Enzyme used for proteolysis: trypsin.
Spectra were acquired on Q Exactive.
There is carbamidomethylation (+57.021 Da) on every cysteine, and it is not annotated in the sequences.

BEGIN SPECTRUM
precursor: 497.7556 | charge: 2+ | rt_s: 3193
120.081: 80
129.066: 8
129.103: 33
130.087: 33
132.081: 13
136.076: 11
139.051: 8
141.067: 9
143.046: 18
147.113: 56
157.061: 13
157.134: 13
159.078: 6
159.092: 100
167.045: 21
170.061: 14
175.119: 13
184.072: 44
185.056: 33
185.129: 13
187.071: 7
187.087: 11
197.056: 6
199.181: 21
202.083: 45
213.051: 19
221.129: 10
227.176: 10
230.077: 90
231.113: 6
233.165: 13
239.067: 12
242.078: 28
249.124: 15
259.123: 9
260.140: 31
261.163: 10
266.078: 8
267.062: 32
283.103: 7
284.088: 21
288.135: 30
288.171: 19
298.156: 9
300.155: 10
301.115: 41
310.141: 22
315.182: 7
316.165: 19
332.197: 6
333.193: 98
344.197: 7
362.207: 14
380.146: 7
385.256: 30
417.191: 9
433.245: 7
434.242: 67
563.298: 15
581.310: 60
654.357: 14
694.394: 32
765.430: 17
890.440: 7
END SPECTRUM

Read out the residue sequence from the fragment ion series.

Precursor neutral mass is 993.497 Da (m/z 497.7556, charge state 2+).

y series from the C-terminal end, starting value H2O + H+ (19.018):
y1 147.113: +128.095 = K
y2 333.193: +186.080 = W
y3 434.242: +101.049 = T
y4 581.310: +147.068 = F
y5 694.394: +113.084 = L/I
y6 765.430: +71.036 = A
MH+ exceeds the last y ion by 229.07, corresponding to a gap that could be D + N

b series from the N-terminal end, starting value H+ (1.007):
b2 230.077: +229.070 = a gap that could be D + N
b3 301.115: +71.038 = A

Putting the steps together: [229.070]ALFTWK. This is not a full sequence. L stands for leucine or isoleucine, which have the same mass.

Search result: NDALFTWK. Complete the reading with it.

229.070 Da is ND, whose residues add up to 229.070.
The whole peptide comes to 993.492 Da, against 993.497 measured.

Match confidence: firm
Peak assignments: 120.08 [F immonium] | 129.10 [y1-H2O] | 130.09 [y1-NH3] | 147.11 [y1] | 157.13 [internal AL-CO] | 159.08 [internal DA-CO] | 159.09 [W immonium] | 185.13 [internal AL] | 187.07 [internal DA] | 202.08 [a2] | 213.05 [b2-NH3] | 221.13 [internal FT-CO] | 230.08 [b2] | 231.11 [internal FT-H2O] | 249.12 [internal FT] | 260.14 [internal TW-CO] | 283.10 [b3-H2O] | 284.09 [b3-NH3] | 288.14 [internal TW] | 300.16 [internal DAL] | 301.12 [b3] | 315.18 [y2-H2O] | 316.17 [y2-NH3] | 332.20 [internal ALF] | 333.19 [y2] | 344.20 [internal LFT-H2O] | 362.21 [internal LFT] | 433.25 [internal ALFT] | 434.24 [y3] | 563.30 [y4-H2O] | 581.31 [y4] | 694.39 [y5] | 765.43 [y6]